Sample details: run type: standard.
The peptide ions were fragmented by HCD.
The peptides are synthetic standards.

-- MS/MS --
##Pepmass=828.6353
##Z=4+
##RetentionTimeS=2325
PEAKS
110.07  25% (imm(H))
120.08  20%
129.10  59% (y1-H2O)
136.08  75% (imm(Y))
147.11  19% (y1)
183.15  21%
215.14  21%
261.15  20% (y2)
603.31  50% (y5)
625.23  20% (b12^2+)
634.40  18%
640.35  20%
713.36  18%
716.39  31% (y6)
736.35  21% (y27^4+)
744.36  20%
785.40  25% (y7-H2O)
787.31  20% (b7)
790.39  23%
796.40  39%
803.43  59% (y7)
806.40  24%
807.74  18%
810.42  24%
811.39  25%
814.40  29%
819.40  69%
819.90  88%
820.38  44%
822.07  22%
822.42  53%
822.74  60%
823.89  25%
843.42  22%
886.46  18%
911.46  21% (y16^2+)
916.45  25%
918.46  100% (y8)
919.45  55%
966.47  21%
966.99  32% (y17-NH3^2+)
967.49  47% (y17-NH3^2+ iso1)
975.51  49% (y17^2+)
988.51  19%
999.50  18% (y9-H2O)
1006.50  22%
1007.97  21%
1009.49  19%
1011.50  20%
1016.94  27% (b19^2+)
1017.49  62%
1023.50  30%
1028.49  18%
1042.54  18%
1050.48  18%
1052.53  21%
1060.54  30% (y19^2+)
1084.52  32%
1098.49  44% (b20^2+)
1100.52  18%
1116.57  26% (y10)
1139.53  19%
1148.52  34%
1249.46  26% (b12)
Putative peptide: MTHSSQDTGSC[Carbamidomethyl]GIQEDGKLYVVDSINDLNK
Chance of being right: 90%
Lower-ranked matches: none in contention
Modified residues: carbamidomethylation on C11; Theoretical neutral mass: 3310.5082 Da; Precursor error: +1.2 ppm; Matched intensity: 41%; Backbone bonds with an ion: 14 of 29; Residues whose order the peaks leave open: M1-H3, S4-D7, T8-C11, E15-L19, N26-L28